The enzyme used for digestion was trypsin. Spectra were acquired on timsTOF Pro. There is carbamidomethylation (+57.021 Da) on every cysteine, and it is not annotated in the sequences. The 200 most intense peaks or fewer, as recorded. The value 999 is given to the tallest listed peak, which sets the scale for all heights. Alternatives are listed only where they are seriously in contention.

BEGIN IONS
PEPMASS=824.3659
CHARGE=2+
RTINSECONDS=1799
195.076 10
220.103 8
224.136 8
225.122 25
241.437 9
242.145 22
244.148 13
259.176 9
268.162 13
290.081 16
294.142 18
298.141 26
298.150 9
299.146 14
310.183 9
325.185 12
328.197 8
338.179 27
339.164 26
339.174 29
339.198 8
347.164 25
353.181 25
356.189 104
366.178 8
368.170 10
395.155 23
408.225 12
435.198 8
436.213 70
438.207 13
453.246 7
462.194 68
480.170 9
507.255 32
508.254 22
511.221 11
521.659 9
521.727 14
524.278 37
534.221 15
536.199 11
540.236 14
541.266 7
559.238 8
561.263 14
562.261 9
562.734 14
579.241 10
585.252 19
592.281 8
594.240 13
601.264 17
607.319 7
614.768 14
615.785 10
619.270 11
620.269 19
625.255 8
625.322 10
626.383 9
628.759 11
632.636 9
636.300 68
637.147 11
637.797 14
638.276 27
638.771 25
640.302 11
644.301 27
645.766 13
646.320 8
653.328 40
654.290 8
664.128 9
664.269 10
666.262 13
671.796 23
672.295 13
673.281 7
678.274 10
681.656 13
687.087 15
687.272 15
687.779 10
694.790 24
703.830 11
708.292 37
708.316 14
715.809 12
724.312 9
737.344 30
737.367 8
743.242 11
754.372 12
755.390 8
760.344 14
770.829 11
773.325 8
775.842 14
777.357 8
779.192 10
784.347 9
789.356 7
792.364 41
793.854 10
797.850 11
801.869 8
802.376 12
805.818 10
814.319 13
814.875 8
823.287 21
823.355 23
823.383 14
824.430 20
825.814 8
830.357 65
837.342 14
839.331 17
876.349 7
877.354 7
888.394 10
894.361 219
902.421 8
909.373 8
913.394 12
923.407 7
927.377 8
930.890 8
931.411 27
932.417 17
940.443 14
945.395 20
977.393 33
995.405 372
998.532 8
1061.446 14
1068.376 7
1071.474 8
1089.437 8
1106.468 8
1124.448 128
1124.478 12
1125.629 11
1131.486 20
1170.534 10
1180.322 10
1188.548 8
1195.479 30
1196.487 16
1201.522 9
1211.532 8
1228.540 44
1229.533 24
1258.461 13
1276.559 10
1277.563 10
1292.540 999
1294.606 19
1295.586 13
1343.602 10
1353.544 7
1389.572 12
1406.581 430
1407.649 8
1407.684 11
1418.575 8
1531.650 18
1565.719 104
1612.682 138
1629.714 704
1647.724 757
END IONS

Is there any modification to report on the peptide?
Yes. Reportable: oxidation on M10.

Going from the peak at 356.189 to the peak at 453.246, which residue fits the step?
Difference 97.057, in line with proline (P) (residue mass 97.053).

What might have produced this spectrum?
1) QLNPAETGEM(ox)VDGDR 0.99

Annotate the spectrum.
224.14  b2-H2O
225.12  b2-NH3
242.15  b2
298.14  internal PAE
325.19  internal LNP
328.20  a3
338.18  b3-H2O
339.16  b3-NH3
347.16  y3
356.19  b3
436.21  b4-NH3
453.25  b4
462.19  y4
507.26  b5-NH3
508.25  b5-NH3 13C
524.28  b5
561.26  y5
562.26  y5 13C
562.73  y10²⁺
585.25  internal PAETGE
636.30  b6-NH3
644.30  y6-CH4SO
653.33  b6
694.79  y13-H2O²⁺
708.29  y6
737.34  b7-NH3
754.37  b7
760.34  y14²⁺
792.36  prec-CH4SO²⁺
830.36  y8-CH4SO
837.34  y7
876.35  y8-H2O
877.35  y8-H2O 13C
894.36  y8
923.41  b9-NH3
931.41  y9-CH4SO
932.42  y9-CH4SO 13C
940.44  b9
977.39  y9-H2O
995.41  y9
1124.45  y10
1131.49  y11-CH4SO
1195.48  y11
1196.49  y11 13C
1228.54  y12-CH4SO
1229.53  y12-CH4SO 13C
1292.54  y12
1389.57  y13-NH3
1406.58  y13
1647.72  prec

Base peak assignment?
The ion at m/z 1292.540 is y12, corresponding to the last 12 residues (PAETGEMVDGDR), charge 1+.

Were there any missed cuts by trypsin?
Count: 0.

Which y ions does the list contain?
y3, y4, y5, y6, y7, y8, y9, y10, y11, y12, y13 and y14.

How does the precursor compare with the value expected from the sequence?
With a calculated m/z of 824.3676, the error comes to -2.0 ppm.